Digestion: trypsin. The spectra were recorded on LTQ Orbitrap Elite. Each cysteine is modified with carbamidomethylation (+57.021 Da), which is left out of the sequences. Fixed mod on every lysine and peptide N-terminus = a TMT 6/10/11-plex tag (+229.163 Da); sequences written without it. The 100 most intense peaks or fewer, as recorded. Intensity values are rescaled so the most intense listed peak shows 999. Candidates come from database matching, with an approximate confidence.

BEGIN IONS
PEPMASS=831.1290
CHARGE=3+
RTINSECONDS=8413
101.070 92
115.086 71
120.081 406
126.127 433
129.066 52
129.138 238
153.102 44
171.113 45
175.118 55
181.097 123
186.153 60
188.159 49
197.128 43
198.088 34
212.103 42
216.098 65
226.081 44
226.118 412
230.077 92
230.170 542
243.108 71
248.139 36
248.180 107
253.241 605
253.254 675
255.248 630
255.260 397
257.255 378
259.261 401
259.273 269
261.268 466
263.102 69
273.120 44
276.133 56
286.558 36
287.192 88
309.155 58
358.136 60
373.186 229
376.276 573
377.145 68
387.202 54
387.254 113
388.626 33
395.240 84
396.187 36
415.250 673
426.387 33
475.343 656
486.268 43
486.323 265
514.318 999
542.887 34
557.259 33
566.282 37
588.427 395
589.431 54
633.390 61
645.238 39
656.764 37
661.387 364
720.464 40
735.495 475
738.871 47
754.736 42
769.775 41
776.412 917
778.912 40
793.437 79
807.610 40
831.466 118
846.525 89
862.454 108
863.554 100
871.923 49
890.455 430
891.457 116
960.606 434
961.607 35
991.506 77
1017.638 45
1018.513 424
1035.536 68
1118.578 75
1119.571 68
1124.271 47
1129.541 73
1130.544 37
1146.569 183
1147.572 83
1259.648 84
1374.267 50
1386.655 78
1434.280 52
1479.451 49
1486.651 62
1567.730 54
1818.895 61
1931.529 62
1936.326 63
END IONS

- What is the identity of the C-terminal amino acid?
  It is lysine (K).

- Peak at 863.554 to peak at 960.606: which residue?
  A residue mass of 97.053, that of proline (P), matches the observed gap of 97.052.

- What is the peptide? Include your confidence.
  GQVFDNQQIGNTPQFIVK - 99%

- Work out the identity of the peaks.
  101.07  imm. Q
120.08  imm. F
126.13  reporter
129.14  reporter
171.11  int IG
198.09  int NT-H2O
216.10  int NT
226.12  int PQ
230.08  int DN
230.17  tag ion
243.11  int NQ
248.14  int QF-CO
263.10  int FD
273.12  int GNT
276.13  int QF
287.19  b1
358.14  int DNQ
373.19  int PQF
376.28  y1
377.15  int FDN
387.25  a2
415.25  b2
475.34  y2
486.27  int PQFI
486.32  a3
514.32  b3
588.43  y3
589.43  y3 iso1
633.39  a4
661.39  b4
735.50  y4
776.41  b5
846.53  y5-NH3
862.45  a6
863.55  y5
890.46  b6
891.46  b6 iso1
960.61  y6
961.61  y6 iso1
1018.51  b7
1118.58  a8
1129.54  b8-NH3
1130.54  b8-NH3 iso1
1146.57  b8
1147.57  b8 iso1
1259.65  b9

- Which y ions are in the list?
  y1, y2, y3, y4, y5 and y6.

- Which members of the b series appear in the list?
  b1, b2, b3, b4, b5, b6, b7, b8 and b9.

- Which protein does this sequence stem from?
  Elongation factor 2 (MGAL_10B026869, A0A8B6EYD8), residues 752 to 769.